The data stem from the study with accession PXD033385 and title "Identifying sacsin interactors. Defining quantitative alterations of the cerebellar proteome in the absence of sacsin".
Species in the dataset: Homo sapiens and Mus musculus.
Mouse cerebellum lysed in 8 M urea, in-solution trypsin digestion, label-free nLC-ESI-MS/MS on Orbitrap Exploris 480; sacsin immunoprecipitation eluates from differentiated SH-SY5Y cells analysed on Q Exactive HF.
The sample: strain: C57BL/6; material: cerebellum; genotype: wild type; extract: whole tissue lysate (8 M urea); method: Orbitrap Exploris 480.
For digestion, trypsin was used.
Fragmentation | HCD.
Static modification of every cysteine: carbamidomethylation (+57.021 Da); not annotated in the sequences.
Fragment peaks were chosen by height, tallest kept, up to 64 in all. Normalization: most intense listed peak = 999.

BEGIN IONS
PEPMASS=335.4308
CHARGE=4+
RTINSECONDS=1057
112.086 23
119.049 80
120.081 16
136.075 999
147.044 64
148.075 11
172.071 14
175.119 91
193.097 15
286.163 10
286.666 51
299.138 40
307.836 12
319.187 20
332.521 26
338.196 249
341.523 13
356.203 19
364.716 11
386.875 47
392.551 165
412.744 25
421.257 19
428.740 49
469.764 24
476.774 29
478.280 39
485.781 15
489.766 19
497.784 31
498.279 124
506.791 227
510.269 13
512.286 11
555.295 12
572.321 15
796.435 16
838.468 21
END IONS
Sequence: YYGNIRPSGRR
Chance of being right: 99%
Mods: none
Theoretical neutral mass: 1337.6953 Da
Mass error: -0.9 ppm
Matched intensity: 82%
Cleavages seen: 7 of 10
Protein match: Inositol 1,4,5-trisphosphate-gated calcium channel ITPR1 (Itpr1, P11881)
Species: Mus musculus
Neutral mass: 1337.694 Da
Stretches of unproven order: P7-R10
Interpreted peaks: immonium Y (136.075), y9 3+ (338.196), y9 2+ (506.791), y10 3+ (392.551), y9-NH3 2+ (498.279), y1 (175.119), y5 2+ (286.666), a2 (299.138), y8 2+ (478.280), y9-H2O 2+ (497.784), y7-NH3 2+ (412.744), y8-NH3 2+ (469.764), immonium R-NH3 (112.086), y8 3+ (319.187), y6-NH3 2+ (356.203), y7 2+ (421.257), y5 (572.321), GN internal (172.071), y5-NH3 (555.295), y6 2+ (364.716)